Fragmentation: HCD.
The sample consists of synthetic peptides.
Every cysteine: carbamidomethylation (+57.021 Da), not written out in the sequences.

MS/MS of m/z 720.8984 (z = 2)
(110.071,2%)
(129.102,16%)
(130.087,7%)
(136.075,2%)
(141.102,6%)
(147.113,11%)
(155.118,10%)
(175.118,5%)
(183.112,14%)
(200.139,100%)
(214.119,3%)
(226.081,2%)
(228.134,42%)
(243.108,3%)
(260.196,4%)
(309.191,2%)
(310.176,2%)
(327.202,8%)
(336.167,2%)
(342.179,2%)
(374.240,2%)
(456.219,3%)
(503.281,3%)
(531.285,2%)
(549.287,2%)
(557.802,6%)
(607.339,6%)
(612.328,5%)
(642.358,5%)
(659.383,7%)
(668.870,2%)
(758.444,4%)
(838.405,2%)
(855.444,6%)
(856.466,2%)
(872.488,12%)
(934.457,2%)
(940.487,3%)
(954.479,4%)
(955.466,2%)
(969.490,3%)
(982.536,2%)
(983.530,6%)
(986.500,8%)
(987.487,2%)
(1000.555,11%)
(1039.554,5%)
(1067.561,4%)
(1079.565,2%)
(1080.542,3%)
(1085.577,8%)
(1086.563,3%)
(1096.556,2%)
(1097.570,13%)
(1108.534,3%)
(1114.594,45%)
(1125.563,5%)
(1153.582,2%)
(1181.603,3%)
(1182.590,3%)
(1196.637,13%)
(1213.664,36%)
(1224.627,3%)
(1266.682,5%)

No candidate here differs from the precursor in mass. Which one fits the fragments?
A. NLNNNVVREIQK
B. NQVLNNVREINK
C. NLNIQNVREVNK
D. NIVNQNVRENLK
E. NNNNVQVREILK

D, sequence NIVNQNVRENLK.

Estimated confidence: near certain, 99%
Fragment annotation: 129.102 = y1-H2O, 130.087 = y1-NH3, 147.113 = y1, 200.139 = a2, 214.119 = int(VN), 228.134 = b2, 243.108 = int(NQ), 260.196 = y2, 309.191 = b3-H2O, 310.176 = b3-NH3, 327.202 = b3, 342.179 = int(VNQ), 374.240 = y3, 456.219 = int(VNQN), 503.281 = y4, 549.287 = y9-NH3++, 557.802 = y9++, 607.339 = y10++, 642.358 = y5-NH3, 659.383 = y5, 758.444 = y6, 872.488 = y7, 982.536 = y8-H2O, 983.530 = y8-NH3, 1000.555 = y8, 1067.561 = b9, 1097.570 = y9-NH3, 1114.594 = y9, 1181.603 = b10, 1196.637 = y10-NH3, 1213.664 = y10